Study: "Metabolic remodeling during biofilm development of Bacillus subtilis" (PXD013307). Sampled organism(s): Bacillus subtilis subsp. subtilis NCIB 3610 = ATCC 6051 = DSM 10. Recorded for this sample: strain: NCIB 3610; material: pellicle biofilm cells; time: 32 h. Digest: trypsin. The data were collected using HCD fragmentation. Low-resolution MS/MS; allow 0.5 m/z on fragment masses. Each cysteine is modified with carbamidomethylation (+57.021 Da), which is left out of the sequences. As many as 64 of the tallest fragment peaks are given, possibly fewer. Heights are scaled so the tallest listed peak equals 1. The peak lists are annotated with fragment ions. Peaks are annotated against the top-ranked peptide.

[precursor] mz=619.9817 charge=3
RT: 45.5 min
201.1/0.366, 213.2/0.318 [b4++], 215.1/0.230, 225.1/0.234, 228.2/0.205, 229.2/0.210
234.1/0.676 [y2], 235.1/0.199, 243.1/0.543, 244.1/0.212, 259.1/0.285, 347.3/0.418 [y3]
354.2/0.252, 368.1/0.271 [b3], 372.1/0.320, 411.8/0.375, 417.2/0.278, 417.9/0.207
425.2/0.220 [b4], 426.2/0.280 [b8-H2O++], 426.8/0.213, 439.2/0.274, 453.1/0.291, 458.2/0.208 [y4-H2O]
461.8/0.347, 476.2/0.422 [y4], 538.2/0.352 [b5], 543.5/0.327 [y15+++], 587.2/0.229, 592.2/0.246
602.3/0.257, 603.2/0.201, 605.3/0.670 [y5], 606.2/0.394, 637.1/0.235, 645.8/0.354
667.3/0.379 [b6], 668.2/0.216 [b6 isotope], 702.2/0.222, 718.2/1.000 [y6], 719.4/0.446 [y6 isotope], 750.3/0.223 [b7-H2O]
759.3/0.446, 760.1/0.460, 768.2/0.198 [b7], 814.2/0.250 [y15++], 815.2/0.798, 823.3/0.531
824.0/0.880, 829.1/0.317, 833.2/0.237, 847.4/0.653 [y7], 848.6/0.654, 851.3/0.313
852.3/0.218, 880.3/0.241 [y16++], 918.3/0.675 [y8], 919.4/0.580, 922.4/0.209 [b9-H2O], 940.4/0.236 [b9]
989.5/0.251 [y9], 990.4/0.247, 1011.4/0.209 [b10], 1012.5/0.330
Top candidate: VMHGLETTAAELEELSK
Reliability: 0.99
Mods: none
Elemental formula: C79H132N20O29S
Calculated monoisotopic mass: 1856.9190 Da
Precursor error: +2.3 ppm
Matched intensity: 41%
Backbone bonds with an ion: 15 of 16
Source protein: Bis(5'-nucleosyl)-tetraphosphatase PrpE [asymmetrical] (prpE, O31614)
Position in protein: 91-107
Protein's organism: Bacillus subtilis
Residues the ladder does not order: S16-K17